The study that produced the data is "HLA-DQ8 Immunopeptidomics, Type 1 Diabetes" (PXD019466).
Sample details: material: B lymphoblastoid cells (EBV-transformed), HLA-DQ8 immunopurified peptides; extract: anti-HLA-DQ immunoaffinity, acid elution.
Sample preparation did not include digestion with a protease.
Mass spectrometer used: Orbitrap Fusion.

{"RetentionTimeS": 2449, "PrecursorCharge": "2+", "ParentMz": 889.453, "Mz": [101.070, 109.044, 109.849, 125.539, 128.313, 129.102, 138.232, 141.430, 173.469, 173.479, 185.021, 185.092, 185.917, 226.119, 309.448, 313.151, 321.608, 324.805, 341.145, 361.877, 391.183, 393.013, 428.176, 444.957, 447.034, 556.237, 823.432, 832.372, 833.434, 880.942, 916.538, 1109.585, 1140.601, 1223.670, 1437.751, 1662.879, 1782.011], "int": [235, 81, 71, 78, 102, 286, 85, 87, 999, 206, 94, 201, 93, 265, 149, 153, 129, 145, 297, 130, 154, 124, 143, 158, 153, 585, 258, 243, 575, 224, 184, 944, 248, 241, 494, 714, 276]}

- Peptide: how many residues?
  It has 16 residues.

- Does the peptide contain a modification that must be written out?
  No modification to report.

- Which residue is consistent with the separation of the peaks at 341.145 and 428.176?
  The gap equals 87.031 and corresponds to serine (S), which has a residue mass of 87.032.

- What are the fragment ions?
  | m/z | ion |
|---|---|
| 391.18 | y3 +KED |
| 833.43 | y7 |
| 1109.59 | y9 +YI |
| 1437.75 | y13 |
| 1662.88 | y15 +PQ |
| 341.15 | b3 +DPQ |
| 428.18 | b4 +S |
| 556.24 | b6 +GA |
| 832.37 | b8 +LY |
| 823.43 | y15-NH3++ |
| 185.09 | a2 |
| 313.15 | a3 |
| 880.94 | precursor-NH3++ |
| 226.12 | int. PQ |
| 101.07 | immonium Q |

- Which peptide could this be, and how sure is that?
  * DPQSGALYISKVQKED | 0.99

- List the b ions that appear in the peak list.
  b3, b4, b6 and b8.

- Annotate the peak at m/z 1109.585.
  mz=1109.585; ion=y9; description=the last 9 residues (YISKVQKED), charge 1+

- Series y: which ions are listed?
  y3, y7, y9, y13 and y15.